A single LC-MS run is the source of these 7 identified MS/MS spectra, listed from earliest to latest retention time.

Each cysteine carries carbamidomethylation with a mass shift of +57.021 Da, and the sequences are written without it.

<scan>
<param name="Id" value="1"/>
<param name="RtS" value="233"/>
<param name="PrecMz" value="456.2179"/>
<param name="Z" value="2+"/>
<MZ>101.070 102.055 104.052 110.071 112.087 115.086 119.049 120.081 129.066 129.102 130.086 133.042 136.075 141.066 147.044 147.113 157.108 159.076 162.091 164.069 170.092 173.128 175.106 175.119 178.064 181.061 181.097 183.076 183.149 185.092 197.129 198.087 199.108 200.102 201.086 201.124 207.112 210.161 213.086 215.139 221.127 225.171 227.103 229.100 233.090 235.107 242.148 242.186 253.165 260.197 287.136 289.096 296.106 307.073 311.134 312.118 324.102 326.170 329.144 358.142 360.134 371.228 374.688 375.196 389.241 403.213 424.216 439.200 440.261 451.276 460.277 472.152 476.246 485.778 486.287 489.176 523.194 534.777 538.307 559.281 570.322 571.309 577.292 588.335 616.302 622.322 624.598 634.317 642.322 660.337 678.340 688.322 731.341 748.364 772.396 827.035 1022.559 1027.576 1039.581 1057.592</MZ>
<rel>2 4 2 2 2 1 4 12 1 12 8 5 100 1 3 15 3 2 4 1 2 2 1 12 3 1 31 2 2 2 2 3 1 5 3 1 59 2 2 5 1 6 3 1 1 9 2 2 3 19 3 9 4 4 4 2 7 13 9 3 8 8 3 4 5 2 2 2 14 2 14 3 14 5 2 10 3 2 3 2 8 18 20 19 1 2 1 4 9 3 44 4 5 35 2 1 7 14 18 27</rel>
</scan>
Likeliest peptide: YCQAELK
Confidence: confident, 99%
Mods: only the fixed ones
Error: -0.7 ppm
Backbone bonds with an ion: 6 of 6
Peak labels: Imm-Q (101.070) | Imm-E (102.055) | y1-H2O (129.102) | y1-NH3 (130.086) | Imm-C(cam) (133.042) | Imm-Y (136.075) | y1 (147.113) | y2-H2O (242.186) | y2 (260.197) | a2 (296.106) | internal-QAE-H2O (311.134) | b2 (324.102) | internal-QAE (329.144) | internal-CQA (360.134) | y3-H2O (371.228) | y6(2+) (374.688) | y3 (389.241) | y4 (460.277) | internal-CQAE (489.176) | b4 (523.194) | y5-H2O (570.322) | y5-NH3 (571.309) | y5 (588.335) | y6-NH3 (731.341) | y6 (748.364)

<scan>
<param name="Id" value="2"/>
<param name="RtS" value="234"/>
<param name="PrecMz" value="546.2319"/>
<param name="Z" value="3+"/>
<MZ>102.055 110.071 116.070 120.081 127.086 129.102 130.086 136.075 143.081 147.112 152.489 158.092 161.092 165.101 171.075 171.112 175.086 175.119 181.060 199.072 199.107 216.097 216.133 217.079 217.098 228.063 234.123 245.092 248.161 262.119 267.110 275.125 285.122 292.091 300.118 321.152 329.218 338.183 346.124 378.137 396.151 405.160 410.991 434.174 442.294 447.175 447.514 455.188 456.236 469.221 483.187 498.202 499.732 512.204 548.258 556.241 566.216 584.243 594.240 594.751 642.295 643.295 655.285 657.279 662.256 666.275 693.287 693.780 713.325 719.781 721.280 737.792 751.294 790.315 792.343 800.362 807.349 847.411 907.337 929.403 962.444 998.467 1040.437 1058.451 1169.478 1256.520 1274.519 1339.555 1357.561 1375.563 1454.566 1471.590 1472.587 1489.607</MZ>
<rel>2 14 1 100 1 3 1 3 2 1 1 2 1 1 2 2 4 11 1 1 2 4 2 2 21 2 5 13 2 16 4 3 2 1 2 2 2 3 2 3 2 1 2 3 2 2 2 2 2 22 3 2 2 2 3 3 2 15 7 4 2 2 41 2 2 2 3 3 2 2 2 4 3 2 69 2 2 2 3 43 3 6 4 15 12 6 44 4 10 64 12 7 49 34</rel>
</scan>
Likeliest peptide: FNTSEEHHADMYR
Confidence: confident, 99%
Mods: none
Error: +0.2 ppm
Backbone bonds with an ion: 11 of 12
Peak labels: Imm-E (102.055) | Imm-H (110.071) | Imm-F (120.081) | Imm-Y (136.075) | y1-NH3 (158.092) | y1 (175.119) | internal-SE-H2O (199.072) | internal-NT (216.097) | internal-SE (217.079) | a2 (234.123) | b2-NH3 (245.092) | b2 (262.119) | internal-EH (267.110) | internal-HH (275.125) | y2-NH3 (321.152) | y2 (338.183) | internal-SEE (346.124) | internal-EEH-H2O (378.137) | internal-EEH (396.151) | y3 (469.221) | b8-NH3(2+) (483.187) | y4 (584.243) | y5 (655.285) | y6 (792.343) | y7 (929.403) | y8-H2O (1040.437) | y8 (1058.451) | y9-H2O (1169.478) | y10 (1274.519) | y11-H2O (1357.561) | y11 (1375.563) | y12-H2O (1471.590) | y12-NH3 (1472.587) | y12 (1489.607)

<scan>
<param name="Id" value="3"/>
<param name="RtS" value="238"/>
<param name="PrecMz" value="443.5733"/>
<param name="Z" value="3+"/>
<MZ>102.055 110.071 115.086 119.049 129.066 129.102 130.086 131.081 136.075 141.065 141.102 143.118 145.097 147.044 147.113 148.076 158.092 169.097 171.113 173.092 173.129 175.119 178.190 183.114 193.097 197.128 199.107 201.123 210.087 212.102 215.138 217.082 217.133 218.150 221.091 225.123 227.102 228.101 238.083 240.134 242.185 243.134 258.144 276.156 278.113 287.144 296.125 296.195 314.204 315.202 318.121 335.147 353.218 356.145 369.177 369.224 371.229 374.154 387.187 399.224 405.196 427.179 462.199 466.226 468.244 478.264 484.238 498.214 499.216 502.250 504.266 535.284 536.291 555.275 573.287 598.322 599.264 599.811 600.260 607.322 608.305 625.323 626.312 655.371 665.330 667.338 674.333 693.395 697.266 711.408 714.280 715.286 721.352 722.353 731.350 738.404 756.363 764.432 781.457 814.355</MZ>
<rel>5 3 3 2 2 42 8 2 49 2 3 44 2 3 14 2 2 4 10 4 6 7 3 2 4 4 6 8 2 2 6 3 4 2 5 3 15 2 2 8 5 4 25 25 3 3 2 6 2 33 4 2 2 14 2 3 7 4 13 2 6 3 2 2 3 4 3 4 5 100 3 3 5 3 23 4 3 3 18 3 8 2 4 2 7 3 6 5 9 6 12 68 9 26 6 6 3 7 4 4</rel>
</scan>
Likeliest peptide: LKELNGTAPEEK
Confidence: confident, 99%
Mods: none
Error: -0.2 ppm
Backbone bonds with an ion: 10 of 11
Peak labels: Imm-E (102.055) | y1-H2O (129.102) | y1-NH3 (130.086) | y1 (147.113) | b2 (242.185) | y2-H2O (258.144) | y2 (276.156) | y5(2+) (287.144) | b3-H2O (353.218) | internal-PEE (356.145) | b3 (371.229) | y3-H2O (387.187) | y3 (405.196) | internal-APEE (427.179) | y4-H2O (484.238) | y4 (502.250) | y5-H2O (555.275) | y5 (573.287) | y11-NH3(2+) (599.811) | y11(2+) (608.305) | b6 (655.371) | y6 (674.333) | y7 (731.350) | b7-H2O (738.404)

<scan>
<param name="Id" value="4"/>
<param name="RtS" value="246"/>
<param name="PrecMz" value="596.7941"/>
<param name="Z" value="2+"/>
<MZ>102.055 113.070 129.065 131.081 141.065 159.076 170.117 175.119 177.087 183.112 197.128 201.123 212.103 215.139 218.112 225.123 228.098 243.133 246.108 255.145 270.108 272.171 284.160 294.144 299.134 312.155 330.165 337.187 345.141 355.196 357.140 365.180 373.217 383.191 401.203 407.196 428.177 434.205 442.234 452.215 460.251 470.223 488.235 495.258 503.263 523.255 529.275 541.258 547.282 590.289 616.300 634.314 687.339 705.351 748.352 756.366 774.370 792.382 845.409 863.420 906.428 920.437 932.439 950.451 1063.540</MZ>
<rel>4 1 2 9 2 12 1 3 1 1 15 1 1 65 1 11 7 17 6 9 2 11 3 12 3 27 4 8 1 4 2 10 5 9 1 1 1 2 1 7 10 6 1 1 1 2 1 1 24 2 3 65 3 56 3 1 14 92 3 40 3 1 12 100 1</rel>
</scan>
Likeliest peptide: ELSASASSSTPR
Confidence: confident, 99%
Mods: none
Error: +0.4 ppm
Backbone bonds with an ion: 11 of 11
Peak labels: a1 (102.055) | internal-SA-CO (131.081) | internal-SA-H2O (141.065) | internal-SA (159.076) | y1 (175.119) | internal-LS-H2O (183.112) | internal-LS (201.123) | a2 (215.139) | b2-H2O (225.123) | internal-SAS-H2O (228.098) | b2 (243.133) | internal-SAS (246.108) | y2-NH3 (255.145) | y2 (272.171) | b3-H2O (312.155) | b3 (330.165) | y3 (373.217) | b4-H2O (383.191) | b4 (401.203) | y4 (460.251) | b5-H2O (470.223) | b5 (488.235) | y5-H2O (529.275) | b6-H2O (541.258) | y5 (547.282) | y6-H2O (616.300) | y6 (634.314) | y7-H2O (687.339) | y7 (705.351) | y8-H2O (774.370) | y8 (792.382) | y9-H2O (845.409) | y9 (863.420) | y10-H2O (932.439) | y10 (950.451) | y11 (1063.540)

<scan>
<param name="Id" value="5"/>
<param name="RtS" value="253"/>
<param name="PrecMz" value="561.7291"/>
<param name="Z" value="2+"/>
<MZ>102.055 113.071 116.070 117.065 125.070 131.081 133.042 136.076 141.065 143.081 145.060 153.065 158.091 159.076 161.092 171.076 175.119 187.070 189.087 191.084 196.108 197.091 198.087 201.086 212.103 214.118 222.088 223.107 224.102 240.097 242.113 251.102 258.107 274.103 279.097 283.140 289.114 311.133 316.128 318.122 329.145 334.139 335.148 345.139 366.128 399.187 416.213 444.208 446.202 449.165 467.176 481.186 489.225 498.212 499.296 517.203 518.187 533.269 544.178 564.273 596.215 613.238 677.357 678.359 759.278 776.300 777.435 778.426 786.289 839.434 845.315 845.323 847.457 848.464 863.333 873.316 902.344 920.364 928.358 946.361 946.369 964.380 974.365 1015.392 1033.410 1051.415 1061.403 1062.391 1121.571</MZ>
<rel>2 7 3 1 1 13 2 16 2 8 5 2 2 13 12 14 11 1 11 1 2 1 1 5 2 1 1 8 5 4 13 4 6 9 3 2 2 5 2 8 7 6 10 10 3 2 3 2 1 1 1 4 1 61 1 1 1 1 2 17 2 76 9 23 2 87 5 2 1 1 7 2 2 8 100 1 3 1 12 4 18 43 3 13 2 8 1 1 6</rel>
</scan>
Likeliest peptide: ASTSYDYCR
Confidence: confident, 99%
Mods: only the fixed ones
Error: -1.0 ppm
Backbone bonds with an ion: 8 of 8
Peak labels: a2 (131.081) | Imm-C(cam) (133.042) | Imm-Y (136.076) | b2-H2O (141.065) | y1-NH3 (158.091) | b2 (159.076) | internal-ST-CO (161.092) | internal-ST-H2O (171.076) | y1 (175.119) | internal-ST (189.087) | internal-SY-CO (223.107) | b3-H2O (242.113) | internal-SY (251.102) | internal-YD (279.097) | y2-NH3 (318.122) | b4-H2O (329.145) | y2 (335.148) | internal-SYD (366.128) | internal-TSYD (467.176) | y3-NH3 (481.186) | y3 (498.212) | y8-H2O(2+) (517.203) | y4-NH3 (596.215) | y4 (613.238) | y5-NH3 (759.278) | y5 (776.300) | y6-H2O (845.323) | y6 (863.333) | y7-H2O (946.369) | y7 (964.380) | y8-H2O (1033.410) | y8 (1051.415)
Probable co-eluting peptide: SGEAVISNTSR, 2+, precursor 560.78. Ions: b2 (145.060) | b3 (274.103) | b4 (345.139) | b5 (444.208) | y5 (564.273) | y6 (677.357) | y8 (847.457)

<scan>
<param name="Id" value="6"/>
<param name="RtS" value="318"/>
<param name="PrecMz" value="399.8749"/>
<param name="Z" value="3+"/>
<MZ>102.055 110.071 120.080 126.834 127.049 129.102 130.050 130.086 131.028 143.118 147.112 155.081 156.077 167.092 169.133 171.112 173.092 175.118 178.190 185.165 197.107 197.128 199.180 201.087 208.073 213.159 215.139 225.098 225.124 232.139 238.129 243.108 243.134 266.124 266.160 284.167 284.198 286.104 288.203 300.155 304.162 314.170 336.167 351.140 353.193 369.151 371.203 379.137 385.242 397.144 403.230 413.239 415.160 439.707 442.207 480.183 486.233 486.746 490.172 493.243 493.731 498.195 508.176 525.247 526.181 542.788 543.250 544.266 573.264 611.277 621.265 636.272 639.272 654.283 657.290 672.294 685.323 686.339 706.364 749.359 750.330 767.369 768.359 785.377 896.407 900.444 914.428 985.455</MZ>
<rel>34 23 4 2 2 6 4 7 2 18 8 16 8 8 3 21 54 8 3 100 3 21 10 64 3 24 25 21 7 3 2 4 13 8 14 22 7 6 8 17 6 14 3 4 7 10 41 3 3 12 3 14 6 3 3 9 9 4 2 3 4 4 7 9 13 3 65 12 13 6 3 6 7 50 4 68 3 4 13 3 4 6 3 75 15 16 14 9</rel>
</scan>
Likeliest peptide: LVAELEGDSHK
Confidence: confident, 99%
Mods: none
Error: -0.7 ppm
Backbone bonds with an ion: 8 of 10
Peak labels: Imm-E (102.055) | Imm-H (110.071) | y1-H2O (129.102) | y1-NH3 (130.086) | internal-VA-CO (143.118) | y1 (147.112) | internal-VA (171.112) | internal-AE-CO (173.092) | a2 (185.165) | internal-AE (201.087) | b2 (213.159) | internal-EL-CO (215.139) | internal-SH (225.098) | internal-EL-H2O (225.124) | internal-EL (243.134) | y2-H2O (266.160) | b3 (284.198) | internal-VAE (300.155) | internal-AEL (314.170) | y3-H2O (353.193) | y3 (371.203) | a4 (385.242) | internal-GDSH (397.144) | b4 (413.239) | y4 (486.233) | y5 (543.250) | y6-H2O (654.283) | y6 (672.294) | y7-H2O (767.369) | y7 (785.377) | y8-H2O (896.407) | y9 (985.455)

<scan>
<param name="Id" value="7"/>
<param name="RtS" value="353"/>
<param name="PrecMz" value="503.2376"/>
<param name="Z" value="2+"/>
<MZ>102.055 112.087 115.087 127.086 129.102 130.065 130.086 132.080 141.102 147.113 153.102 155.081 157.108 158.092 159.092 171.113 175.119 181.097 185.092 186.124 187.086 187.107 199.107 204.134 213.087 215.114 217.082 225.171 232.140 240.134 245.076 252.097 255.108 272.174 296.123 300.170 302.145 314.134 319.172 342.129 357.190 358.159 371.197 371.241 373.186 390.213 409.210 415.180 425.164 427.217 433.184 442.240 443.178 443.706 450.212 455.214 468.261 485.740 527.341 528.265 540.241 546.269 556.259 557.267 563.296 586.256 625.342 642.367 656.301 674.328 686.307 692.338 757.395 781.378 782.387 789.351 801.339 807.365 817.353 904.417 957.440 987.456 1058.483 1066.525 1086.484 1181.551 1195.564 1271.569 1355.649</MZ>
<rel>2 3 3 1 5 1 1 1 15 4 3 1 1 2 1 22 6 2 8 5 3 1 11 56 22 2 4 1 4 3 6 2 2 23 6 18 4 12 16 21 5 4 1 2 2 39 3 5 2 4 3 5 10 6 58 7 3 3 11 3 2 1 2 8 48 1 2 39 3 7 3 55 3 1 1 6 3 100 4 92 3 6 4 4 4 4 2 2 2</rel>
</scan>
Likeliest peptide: TPDEIMSGR
Confidence: confident, 99%
Mods: none
Error: +0.9 ppm
Backbone bonds with an ion: 8 of 8
Peak labels: Imm-E (102.055) | Imm-R-NH3 (112.087) | y1-H2O (157.108) | y1-NH3 (158.092) | a2 (171.113) | y1 (175.119) | b2-H2O (181.097) | internal-PD-CO (185.092) | b2 (199.107) | internal-PD (213.087) | y2-NH3 (215.114) | internal-DE-CO (217.082) | y2 (232.140) | internal-DE (245.076) | b3-H2O (296.123) | y3-NH3 (302.145) | b3 (314.134) | y3 (319.172) | internal-PDE (342.129) | internal-DEI (358.159) | a4 (415.180) | b4-H2O (425.164) | y4-NH3 (433.184) | b4 (443.178) | y8-H2O(2+) (443.706) | y4 (450.212) | internal-PDEI (455.214) | a5 (528.265) | y5-NH3 (546.269) | b5 (556.259) | y5 (563.296) | internal-PDEIM (586.256) | y6-H2O (674.328) | y6 (692.338) | y7-H2O (789.351) | y7 (807.365) | y8 (904.417)

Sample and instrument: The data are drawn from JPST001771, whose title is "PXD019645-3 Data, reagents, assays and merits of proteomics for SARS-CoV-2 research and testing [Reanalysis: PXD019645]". The sample: material: cells. Enzyme: trypsin. The spectra were recorded on Orbitrap Fusion Lumos.